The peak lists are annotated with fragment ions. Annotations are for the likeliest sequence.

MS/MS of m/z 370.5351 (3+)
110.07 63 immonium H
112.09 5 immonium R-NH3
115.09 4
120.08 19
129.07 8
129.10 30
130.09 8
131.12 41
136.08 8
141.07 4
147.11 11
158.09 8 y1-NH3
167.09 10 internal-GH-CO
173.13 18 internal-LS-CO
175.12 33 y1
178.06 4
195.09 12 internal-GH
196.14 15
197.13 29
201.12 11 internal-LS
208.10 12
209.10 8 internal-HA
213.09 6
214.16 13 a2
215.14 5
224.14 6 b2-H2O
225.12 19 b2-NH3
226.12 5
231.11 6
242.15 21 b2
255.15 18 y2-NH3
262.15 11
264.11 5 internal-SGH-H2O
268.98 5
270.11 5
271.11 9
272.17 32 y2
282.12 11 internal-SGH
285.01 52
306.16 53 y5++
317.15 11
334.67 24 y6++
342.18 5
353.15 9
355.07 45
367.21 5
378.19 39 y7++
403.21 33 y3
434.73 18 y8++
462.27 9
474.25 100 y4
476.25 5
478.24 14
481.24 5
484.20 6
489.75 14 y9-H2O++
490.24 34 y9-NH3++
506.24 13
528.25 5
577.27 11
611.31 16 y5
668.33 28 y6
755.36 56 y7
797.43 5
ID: LQLSGHAMPR - secure, 99%
Modified residues: none
Theoretical neutral mass: 1108.5811 Da
Precursor error: +2.1 ppm
Bonds covered: 8 of 9
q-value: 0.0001
Source protein: Stromal interaction molecule 1 (STIM1, Q13586)
Location: 157-166
Observed mass: 1108.583 Da
Order not fixed by the main ion series: L1-Q2

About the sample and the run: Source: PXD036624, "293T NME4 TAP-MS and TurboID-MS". This sample is of Homo sapiens origin. Conditions of this sample: strain: HEK293T; material: cells; treatment: bait: NME4. The enzyme used for digestion was trypsin. Spectra from Q Exactive HF, fragmentation method HCD.